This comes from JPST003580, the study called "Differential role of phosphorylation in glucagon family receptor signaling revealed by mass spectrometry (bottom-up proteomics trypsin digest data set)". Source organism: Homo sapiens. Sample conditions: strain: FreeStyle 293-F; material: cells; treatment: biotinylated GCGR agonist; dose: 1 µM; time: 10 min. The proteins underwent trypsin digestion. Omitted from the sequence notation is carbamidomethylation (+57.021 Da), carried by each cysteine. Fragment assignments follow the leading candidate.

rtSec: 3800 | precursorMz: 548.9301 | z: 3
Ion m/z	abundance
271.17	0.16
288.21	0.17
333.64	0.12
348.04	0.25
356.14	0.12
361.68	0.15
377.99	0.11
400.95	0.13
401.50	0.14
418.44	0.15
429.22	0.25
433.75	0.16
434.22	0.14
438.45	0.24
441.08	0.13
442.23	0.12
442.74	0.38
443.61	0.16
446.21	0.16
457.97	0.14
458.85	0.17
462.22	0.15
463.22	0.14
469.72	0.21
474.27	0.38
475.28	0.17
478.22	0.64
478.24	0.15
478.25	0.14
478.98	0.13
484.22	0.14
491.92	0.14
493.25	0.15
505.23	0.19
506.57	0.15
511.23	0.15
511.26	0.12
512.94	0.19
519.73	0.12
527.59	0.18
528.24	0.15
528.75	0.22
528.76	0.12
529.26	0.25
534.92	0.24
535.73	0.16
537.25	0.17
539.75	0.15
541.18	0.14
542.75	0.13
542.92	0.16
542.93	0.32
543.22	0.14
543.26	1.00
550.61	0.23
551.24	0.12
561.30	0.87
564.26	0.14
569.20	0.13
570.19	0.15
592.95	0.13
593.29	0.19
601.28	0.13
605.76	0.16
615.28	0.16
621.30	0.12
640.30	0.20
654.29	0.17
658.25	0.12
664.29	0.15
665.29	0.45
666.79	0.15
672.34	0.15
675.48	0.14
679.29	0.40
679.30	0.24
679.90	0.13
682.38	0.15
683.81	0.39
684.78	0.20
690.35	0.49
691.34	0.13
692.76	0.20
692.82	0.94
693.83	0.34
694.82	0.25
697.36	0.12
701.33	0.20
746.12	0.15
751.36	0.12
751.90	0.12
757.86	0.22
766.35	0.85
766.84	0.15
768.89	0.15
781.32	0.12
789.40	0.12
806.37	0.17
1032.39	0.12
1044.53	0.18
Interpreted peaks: 271.17 = y2-NH3+, 288.21 = y2+, 474.27 = y4+, 528.24 = y9++, 542.93 = prec-H2O+++, 561.30 = y5+, 640.30 = y11-H2O++, 683.81 = y12-H2O++, 692.82 = y12++, 766.35 = y13++
Possible peptides:
  LFSLELVDESGEIR and a calcium ion in place of two protons (+37.947 Da), position not fixed by the fragments (confidence 0.90)
Protein's organism: Homo sapiens